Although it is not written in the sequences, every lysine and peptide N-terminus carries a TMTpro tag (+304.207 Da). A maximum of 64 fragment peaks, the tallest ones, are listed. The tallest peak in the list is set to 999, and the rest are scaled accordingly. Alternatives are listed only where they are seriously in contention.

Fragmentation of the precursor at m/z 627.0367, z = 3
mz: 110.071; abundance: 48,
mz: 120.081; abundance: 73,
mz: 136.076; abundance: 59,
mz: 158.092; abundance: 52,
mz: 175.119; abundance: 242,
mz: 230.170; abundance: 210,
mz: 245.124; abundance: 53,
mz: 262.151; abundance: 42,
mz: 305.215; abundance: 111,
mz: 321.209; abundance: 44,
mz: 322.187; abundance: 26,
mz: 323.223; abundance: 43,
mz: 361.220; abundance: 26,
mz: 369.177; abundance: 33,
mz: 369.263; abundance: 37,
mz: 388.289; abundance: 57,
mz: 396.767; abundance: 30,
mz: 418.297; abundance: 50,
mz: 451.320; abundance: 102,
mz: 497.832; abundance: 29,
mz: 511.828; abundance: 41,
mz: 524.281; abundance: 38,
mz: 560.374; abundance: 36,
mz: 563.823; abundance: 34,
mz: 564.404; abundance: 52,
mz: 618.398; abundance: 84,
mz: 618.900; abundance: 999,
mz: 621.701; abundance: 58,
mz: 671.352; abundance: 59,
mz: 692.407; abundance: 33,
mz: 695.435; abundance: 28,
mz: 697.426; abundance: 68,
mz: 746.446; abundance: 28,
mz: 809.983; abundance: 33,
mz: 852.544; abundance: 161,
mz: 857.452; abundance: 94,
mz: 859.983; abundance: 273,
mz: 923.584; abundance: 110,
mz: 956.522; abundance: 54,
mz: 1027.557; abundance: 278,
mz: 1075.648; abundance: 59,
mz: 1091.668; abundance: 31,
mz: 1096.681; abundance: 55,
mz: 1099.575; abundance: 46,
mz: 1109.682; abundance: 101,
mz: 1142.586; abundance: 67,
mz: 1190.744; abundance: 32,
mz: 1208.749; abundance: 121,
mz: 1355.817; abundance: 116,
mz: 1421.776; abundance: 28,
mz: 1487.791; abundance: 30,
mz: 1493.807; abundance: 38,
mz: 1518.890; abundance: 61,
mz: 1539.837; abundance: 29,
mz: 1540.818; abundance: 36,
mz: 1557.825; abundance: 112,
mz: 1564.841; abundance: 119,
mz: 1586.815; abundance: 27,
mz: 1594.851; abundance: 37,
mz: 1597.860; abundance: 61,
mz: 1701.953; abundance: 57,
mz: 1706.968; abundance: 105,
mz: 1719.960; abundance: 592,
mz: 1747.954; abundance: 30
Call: KDAVSVFYVSR
Confidence: confident, 99%
Alternatives: none in contention
Modifications: only the fixed ones | Chemical formula: C74[13C]14H141N17[15N]4O23 | Precursor mass error: +1.2 ppm | Matched intensity: 35% | Cleavages seen: 10 of 10 | Neutral mass: 1878.088 Da | Order not shown by the fragments: none
Identified fragments:
mz: 110.071; abundance: 48; ann: unassigned,
mz: 120.081; abundance: 73; ann: imm F,
mz: 136.076; abundance: 59; ann: imm Y,
mz: 158.092; abundance: 52; ann: y1-NH3,
mz: 175.119; abundance: 242; ann: y1,
mz: 230.170; abundance: 210; ann: unassigned,
mz: 245.124; abundance: 53; ann: y2-NH3,
mz: 262.151; abundance: 42; ann: y2,
mz: 305.215; abundance: 111; ann: whole tag,
mz: 321.209; abundance: 44; ann: unassigned,
mz: 322.187; abundance: 26; ann: unassigned,
mz: 323.223; abundance: 43; ann: unassigned,
mz: 361.220; abundance: 26; ann: y3,
mz: 369.177; abundance: 33; ann: unassigned,
mz: 369.263; abundance: 37; ann: b1²⁺,
mz: 388.289; abundance: 57; ann: unassigned,
mz: 396.767; abundance: 30; ann: unassigned,
mz: 418.297; abundance: 50; ann: unassigned,
mz: 451.320; abundance: 102; ann: unassigned,
mz: 497.832; abundance: 29; ann: unassigned,
mz: 511.828; abundance: 41; ann: b4²⁺,
mz: 524.281; abundance: 38; ann: y4,
mz: 560.374; abundance: 36; ann: unassigned,
mz: 563.823; abundance: 34; ann: unassigned,
mz: 564.404; abundance: 52; ann: unassigned,
mz: 618.398; abundance: 84; ann: unassigned,
mz: 618.900; abundance: 999; ann: unassigned,
mz: 621.701; abundance: 58; ann: unassigned,
mz: 671.352; abundance: 59; ann: y5,
mz: 692.407; abundance: 33; ann: unassigned,
mz: 695.435; abundance: 28; ann: unassigned,
mz: 697.426; abundance: 68; ann: unassigned,
mz: 746.446; abundance: 28; ann: unassigned,
mz: 809.983; abundance: 33; ann: unassigned,
mz: 852.544; abundance: 161; ann: b2,
mz: 857.452; abundance: 94; ann: y7,
mz: 859.983; abundance: 273; ann: unassigned,
mz: 923.584; abundance: 110; ann: b3,
mz: 956.522; abundance: 54; ann: y8,
mz: 1027.557; abundance: 278; ann: y9,
mz: 1075.648; abundance: 59; ann: unassigned,
mz: 1091.668; abundance: 31; ann: b5-H2O,
mz: 1096.681; abundance: 55; ann: unassigned,
mz: 1099.575; abundance: 46; ann: unassigned,
mz: 1109.682; abundance: 101; ann: b5,
mz: 1142.586; abundance: 67; ann: y10,
mz: 1190.744; abundance: 32; ann: b6-H2O,
mz: 1208.749; abundance: 121; ann: b6,
mz: 1355.817; abundance: 116; ann: b7,
mz: 1421.776; abundance: 28; ann: unassigned,
mz: 1487.791; abundance: 30; ann: unassigned,
mz: 1493.807; abundance: 38; ann: unassigned,
mz: 1518.890; abundance: 61; ann: b8,
mz: 1539.837; abundance: 29; ann: unassigned,
mz: 1540.818; abundance: 36; ann: unassigned,
mz: 1557.825; abundance: 112; ann: unassigned,
mz: 1564.841; abundance: 119; ann: unassigned,
mz: 1586.815; abundance: 27; ann: unassigned,
mz: 1594.851; abundance: 37; ann: unassigned,
mz: 1597.860; abundance: 61; ann: unassigned,
mz: 1701.953; abundance: 57; ann: unassigned,
mz: 1706.968; abundance: 105; ann: unassigned,
mz: 1719.960; abundance: 592; ann: unassigned,
mz: 1747.954; abundance: 30; ann: unassigned

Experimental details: Taxonomy: Mus musculus. Conditions of this sample: strain: C57BL/6J; genotype: wild type; mixed in run: ages 6, 15, 24 and 30 months. Protein digestion was performed with trypsin. Spectra from Orbitrap Fusion Lumos.